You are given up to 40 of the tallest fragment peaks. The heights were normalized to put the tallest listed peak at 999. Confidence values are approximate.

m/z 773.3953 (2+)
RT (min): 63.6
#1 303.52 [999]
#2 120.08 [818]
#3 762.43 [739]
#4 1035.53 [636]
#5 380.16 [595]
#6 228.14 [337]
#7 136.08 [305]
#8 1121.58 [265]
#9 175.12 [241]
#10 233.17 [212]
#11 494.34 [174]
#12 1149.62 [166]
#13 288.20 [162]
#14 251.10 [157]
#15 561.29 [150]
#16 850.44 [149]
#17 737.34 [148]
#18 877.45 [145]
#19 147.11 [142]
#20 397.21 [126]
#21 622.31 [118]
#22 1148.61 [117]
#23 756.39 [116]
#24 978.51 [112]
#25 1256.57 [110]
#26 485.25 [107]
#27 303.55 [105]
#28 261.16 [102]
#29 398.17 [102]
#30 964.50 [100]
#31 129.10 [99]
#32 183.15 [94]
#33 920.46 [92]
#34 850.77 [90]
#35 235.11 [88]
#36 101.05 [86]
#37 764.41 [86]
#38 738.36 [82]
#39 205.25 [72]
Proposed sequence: YSFIGTDPFMVLR (very high, 99%)
PTMs: none | Formula: C73H108N16O19S | Calculated mass: 1544.7697 Da | Mass error: +4.1 ppm | Intensity explained: 55% | Protein match: Anthranilate synthase component 1 (trpE, A0ABT6TFZ8) | Protein positions: 63-75 | Stretches of unproven order: Y1-S2, P8-V11
Peaks accounted for: 120.08: imm F, 136.08: imm Y, 175.12: y1, 233.17: FI-28 internal, 235.11: SF internal, 251.10: b2, 261.16: FI internal, 288.20: y2, 380.16: b3-18, 398.17: b3, 762.43: y6, 877.45: y7, 978.51: y8, 1035.53: y9, 1148.61: y10, 1149.62: y10 M+1

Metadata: The sample derives from Cohnella sp. A xanthan-degrading Cohnella sp. isolate from spoiled food thickener was grown on LB, glucose mineral medium or xanthan mineral medium. Culture supernatant secretomes (three biological replicates per medium) were compared by label-free proteomics to find xanthan-induced enzymes, leading to the xanthanase CspXan9 and its novel CBM66 xanthan-binding module. Recorded for this sample: strain: 56 VKM B-36720; genome: JAZDQE000000000; material: culture supernatant (secretome); extract: in-gel tryptic digest. Enzyme used for proteolysis: trypsin. Which instrument and fragmentation? Q Exactive HF and HCD.